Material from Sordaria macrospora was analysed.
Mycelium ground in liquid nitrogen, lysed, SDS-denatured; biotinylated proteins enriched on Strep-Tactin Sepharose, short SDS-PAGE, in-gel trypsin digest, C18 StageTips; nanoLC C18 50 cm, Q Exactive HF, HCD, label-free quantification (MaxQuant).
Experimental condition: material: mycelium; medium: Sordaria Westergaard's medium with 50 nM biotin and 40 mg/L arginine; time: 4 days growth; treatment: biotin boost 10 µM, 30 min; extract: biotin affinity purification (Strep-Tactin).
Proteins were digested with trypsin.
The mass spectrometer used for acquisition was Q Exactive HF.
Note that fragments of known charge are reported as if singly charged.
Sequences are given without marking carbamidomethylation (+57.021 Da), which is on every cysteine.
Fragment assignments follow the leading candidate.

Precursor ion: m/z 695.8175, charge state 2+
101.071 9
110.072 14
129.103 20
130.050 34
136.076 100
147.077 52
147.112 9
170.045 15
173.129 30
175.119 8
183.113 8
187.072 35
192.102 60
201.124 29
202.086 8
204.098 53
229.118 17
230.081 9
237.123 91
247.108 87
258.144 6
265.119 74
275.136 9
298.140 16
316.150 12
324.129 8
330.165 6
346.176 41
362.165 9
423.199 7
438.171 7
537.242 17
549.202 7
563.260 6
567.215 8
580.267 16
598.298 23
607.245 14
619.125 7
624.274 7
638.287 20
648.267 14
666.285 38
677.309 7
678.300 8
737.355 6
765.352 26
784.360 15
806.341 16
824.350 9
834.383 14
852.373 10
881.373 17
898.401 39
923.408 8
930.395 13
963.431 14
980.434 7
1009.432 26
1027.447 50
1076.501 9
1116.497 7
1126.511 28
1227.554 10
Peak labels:
ion	m/z
imm(Q)	101.07
imm(H)	110.07
y1-NH3	130.05
imm(Y)	136.08
y1	147.08
int. TV-CO	173.13
int. TV-H2O	183.11
y2-NH3	187.07
int. TV	201.12
y2	204.10
int. VE	229.12
a2	237.12
b2-H2O	247.11
int. VSA	258.14
b2	265.12
y3	275.14
int. GEH	324.13
int. TVE	330.17
b3-H2O	346.18
y4	362.17
int. GEHV	423.20
int. NGEH	438.17
y6	598.30
y8	784.36
y9-NH3	881.37
y9	898.40
b8	930.40
y10-H2O	1009.43
y10	1027.45
b10	1116.50
y11	1126.51
y12	1227.55
Ranked matches:
- YTVENGEHVSAGQ | 99%
Elemental formula: C58H87N17O23
Calculated mass: 1389.6161 Da
Precursor mass error: +3.1 ppm
Matched intensity: 68%
Bond coverage: 11 of 12
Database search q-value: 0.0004
Organism: Sordaria macrospora
Neutral mass: 1389.620 Da